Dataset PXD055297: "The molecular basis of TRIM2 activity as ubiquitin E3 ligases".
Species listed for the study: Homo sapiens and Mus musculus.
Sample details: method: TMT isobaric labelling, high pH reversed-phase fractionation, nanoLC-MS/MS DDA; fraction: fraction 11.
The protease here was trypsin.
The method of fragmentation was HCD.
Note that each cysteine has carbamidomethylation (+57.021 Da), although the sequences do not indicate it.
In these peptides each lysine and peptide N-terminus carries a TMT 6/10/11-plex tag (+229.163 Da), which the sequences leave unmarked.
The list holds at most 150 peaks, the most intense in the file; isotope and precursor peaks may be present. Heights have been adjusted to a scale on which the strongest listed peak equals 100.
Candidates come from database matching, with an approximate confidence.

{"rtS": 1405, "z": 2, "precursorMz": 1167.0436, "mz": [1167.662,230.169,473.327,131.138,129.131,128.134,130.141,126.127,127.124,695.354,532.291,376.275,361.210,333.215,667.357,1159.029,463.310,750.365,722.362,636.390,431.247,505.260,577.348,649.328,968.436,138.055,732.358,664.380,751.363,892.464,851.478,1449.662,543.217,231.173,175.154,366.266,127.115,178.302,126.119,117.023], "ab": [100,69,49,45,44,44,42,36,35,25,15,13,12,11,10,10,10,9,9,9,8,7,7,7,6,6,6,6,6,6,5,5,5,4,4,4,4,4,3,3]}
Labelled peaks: 376.275 = y1 | 463.310 = y2 | 577.348 = y3 | 664.380 = y4 | 892.464 = y6 | 361.210 = b1 | 505.260 = b3 | 750.365 = b6 | 968.436 = b8 | 732.358 = b6-H2O | 333.215 = a1 | 230.169 = cleaved tag | 126.119 = reporter | 126.127 = reporter | 127.124 = reporter | 128.134 = reporter | 129.131 = reporter | 130.141 = reporter | 131.138 = reporter | 231.173 = cleaved tag iso1 | 751.363 = b6 iso1
Shortlist:
  MSGGSTMSSGGGNTNNSNSK, secure, 99%
Modified residues: only the fixed ones; Monoisotopic mass: 2332.0789 Da; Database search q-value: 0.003; Observed mass: 2332.073 Da